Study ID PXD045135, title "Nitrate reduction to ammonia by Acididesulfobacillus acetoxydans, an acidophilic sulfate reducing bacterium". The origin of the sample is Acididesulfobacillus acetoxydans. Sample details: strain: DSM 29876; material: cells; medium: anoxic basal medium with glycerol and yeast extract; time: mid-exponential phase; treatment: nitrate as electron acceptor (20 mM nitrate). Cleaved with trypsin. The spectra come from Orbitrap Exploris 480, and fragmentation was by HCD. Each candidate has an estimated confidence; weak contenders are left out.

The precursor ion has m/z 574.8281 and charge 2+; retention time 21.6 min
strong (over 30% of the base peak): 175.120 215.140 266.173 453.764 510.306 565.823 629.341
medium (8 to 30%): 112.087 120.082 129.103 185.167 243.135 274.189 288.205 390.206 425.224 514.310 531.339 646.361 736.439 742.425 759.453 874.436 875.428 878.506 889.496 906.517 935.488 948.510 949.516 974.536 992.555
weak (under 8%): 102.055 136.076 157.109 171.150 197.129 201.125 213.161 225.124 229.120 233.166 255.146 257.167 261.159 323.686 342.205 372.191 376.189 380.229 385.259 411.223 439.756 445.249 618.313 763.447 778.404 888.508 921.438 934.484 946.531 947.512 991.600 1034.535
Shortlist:
* ELFLDTVRR: high
Modified residues: none; Elemental formula: C51H85N15O15; Calculated mass: 1147.6350 Da; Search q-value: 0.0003; Protein match: asparagine synthase (glutamine-hydrolyzing) (DEACI_2460, A0A8S0WZ31); Residues: 244-252; Species: Acididesulfobacillus acetoxydans; Precursor neutral mass: 1147.642 Da
Identified fragments:
* 102.06 = a1
* 112.09 = imm R-NH3
* 120.08 = imm F
* 157.11 = y1-H2O
* 175.12 = y1
* 201.13 = int(TV)
* 215.14 = a2
* 225.12 = b2-H2O
* 229.12 = int(LD)
* 233.17 = int(LF-CO)
* 243.14 = b2
* 257.17 = y4-H2O²⁺
* 261.16 = int(LF)
* 266.17 = y4²⁺
* 323.69 = y5²⁺
* 372.19 = b3-H2O
* 376.19 = int(FLD)
* 380.23 = y6²⁺
* 390.21 = b3
* 445.25 = y7-NH3²⁺
* 453.76 = y7²⁺
* 510.31 = y8²⁺
* 514.31 = y4-NH3
* 531.34 = y4
* 565.82 = precursor-H2O²⁺
* 618.31 = b5
* 629.34 = y5-NH3
* 646.36 = y5
* 742.43 = y6-NH3
* 759.45 = y6
* 888.51 = y7-H2O
* 889.50 = y7-NH3
* 906.52 = y7
* 974.54 = b8